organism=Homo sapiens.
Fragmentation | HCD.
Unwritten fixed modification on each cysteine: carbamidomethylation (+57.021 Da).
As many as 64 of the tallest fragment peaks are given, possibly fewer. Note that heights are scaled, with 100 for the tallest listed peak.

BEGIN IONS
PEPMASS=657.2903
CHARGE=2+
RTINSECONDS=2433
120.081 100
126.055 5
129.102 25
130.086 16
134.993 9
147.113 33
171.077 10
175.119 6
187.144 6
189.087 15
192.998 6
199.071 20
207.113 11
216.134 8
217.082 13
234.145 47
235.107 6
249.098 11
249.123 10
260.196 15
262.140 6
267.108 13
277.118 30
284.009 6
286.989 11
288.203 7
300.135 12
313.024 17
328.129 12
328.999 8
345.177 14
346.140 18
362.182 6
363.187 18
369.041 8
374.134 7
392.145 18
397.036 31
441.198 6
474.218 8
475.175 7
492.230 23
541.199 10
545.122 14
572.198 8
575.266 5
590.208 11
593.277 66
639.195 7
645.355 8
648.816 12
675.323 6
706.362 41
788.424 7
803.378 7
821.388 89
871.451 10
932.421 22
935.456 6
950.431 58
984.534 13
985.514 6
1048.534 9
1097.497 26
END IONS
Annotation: y1 147.113, y2 234.145, y3 363.187, y4 492.230, y5 593.277, y6 706.362, y7 821.388, y8 950.431, y9 1097.497, b2 217.082, y1-H2O 129.102, y1-NH3 130.086, y2-H2O 216.134, y3-H2O 345.177, y4-H2O 474.218, y5-H2O 575.266, y7-H2O 803.378, y8-H2O 932.421, b2-H2O 199.071, b3-H2O 346.140, b5-H2O 590.208, a2 189.087, internal SF-CO 207.113, internal SF 235.107, internal FE-CO 249.123, internal FE 277.118, internal FED-H2O 374.134, internal FED 392.145, Imm-F 120.081
Peptide candidates:
#1 ESFEDLTEESK, probability 99%
Modified residues: none; Mass error: -0.8 ppm; Explained intensity: 70%; Cleavages seen: 9 of 10; From protein: Protein FAN (NSMAF, Q92636); Position in protein: 600-610; Organism: Homo sapiens; Neutral mass: 1312.566 Da; Residues the ladder does not order: E1-S2